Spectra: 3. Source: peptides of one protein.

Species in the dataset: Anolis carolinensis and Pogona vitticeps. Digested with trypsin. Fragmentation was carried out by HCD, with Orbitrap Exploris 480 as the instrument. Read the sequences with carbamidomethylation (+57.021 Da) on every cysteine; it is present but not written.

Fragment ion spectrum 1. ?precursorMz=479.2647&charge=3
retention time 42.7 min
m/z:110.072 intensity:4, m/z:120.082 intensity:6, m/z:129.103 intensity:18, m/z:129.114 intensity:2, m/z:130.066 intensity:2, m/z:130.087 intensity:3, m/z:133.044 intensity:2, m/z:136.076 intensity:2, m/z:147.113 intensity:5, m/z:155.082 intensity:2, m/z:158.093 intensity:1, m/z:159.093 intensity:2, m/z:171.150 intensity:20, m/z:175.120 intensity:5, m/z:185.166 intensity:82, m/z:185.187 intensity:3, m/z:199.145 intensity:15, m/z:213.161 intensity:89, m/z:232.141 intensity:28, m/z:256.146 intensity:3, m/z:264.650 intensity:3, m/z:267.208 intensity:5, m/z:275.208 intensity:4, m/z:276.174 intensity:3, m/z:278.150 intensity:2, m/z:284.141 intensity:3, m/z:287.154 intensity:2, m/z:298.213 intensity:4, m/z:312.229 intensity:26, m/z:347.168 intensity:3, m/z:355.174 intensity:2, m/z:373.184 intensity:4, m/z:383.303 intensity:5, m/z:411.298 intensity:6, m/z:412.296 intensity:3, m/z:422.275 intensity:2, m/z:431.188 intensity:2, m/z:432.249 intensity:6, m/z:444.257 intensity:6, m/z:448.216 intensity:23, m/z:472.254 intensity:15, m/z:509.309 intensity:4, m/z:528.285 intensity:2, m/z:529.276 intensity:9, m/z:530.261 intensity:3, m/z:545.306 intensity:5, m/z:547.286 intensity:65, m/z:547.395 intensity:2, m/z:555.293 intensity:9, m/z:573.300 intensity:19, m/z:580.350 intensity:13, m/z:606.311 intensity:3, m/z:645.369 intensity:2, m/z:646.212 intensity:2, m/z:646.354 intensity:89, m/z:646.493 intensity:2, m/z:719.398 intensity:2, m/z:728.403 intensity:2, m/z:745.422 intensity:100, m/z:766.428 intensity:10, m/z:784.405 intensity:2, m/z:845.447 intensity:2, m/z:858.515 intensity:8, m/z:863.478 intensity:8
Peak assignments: {"y1 +K": 147.113, "y2 +K": 275.208, "y3 +F": 422.275, "y4 +S": 509.309, "y5 +A": 580.350, "y6 +W": 766.428, "y7 +P": 863.478, "y7 2+": 432.249, "b3 +RES": 373.184, "b4 +V": 472.254, "b5 +T": 573.300, "b5 2+": 287.154, "y1-H2O": 129.103, "y1-NH3": 130.087, "b3-H2O": 355.174, "b5-H2O": 555.293, "b5-H2O 2+": 278.150, "a1": 129.114, "a4": 444.257, "a5": 545.306, "imm F": 120.082, "imm W": 159.093}
Leading candidate: RESVTPWASFKK
Assignment confidence: high
Probably co-isolated: VLVVVTDGR (2+, m/z 479.29): y1 175.120, b2 213.161, y2 232.141, b3 312.229, y3 347.168, b4 411.298, y4 448.216, y5 547.286, y6 646.354, y7 745.422

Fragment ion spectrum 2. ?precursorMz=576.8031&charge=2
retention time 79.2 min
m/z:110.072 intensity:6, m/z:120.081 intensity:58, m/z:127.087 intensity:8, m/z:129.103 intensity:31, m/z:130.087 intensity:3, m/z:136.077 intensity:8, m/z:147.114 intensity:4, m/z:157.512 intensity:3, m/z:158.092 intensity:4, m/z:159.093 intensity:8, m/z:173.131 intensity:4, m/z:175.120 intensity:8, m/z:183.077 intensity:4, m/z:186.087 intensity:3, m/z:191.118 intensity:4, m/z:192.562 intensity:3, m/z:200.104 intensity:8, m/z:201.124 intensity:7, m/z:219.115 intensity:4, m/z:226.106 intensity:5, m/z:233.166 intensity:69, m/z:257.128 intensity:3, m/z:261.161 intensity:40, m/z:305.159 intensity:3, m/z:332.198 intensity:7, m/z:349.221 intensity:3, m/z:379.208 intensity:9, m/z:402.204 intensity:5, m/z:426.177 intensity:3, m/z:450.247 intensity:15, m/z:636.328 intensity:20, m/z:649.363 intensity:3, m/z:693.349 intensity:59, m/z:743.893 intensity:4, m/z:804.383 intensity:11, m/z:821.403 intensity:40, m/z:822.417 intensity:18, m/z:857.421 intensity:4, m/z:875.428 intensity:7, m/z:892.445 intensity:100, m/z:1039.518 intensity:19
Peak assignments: {"y1 +R": 175.120, "y3 +GF": 379.208, "y4 +A": 450.247, "y5 +W": 636.328, "y6 +G": 693.349, "y7 +Q": 821.403, "y8 +A": 892.445, "y9 +F": 1039.518, "b2 +LF": 261.161, "b3 +A": 332.198, "y1-NH3": 158.092, "y2-NH3": 305.159, "y7-NH3": 804.383, "a2": 233.166, "internal QG": 186.087, "internal FA-CO": 191.118, "internal AQ": 200.104, "internal FA": 219.115, "imm F": 120.081, "imm W": 159.093}
Leading candidate: LFAQGWAGFR
Assignment confidence: high

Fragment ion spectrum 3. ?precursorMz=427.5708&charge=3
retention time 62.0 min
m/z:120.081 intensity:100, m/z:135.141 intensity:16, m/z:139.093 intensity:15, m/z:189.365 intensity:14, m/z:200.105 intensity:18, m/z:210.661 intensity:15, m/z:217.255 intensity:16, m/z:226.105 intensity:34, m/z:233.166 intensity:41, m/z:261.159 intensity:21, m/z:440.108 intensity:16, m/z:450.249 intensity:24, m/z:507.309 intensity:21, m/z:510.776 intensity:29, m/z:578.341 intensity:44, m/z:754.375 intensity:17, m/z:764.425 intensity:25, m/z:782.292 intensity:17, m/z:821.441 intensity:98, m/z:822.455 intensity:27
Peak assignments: {"y4": 507.309, "y5 +A": 578.341, "y6 +W": 764.425, "y7 +G": 821.441, "y9 2+ +AQ": 510.776, "b2 +LF": 261.159, "a2": 233.166, "internal AQ": 200.105, "imm F": 120.081}
Leading candidate: LFAQGWAGFRK
Assignment confidence: high

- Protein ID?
  A-kinase anchor protein 12 isoform X1 (AKAP12, A0A6J0US52, Pogona vitticeps).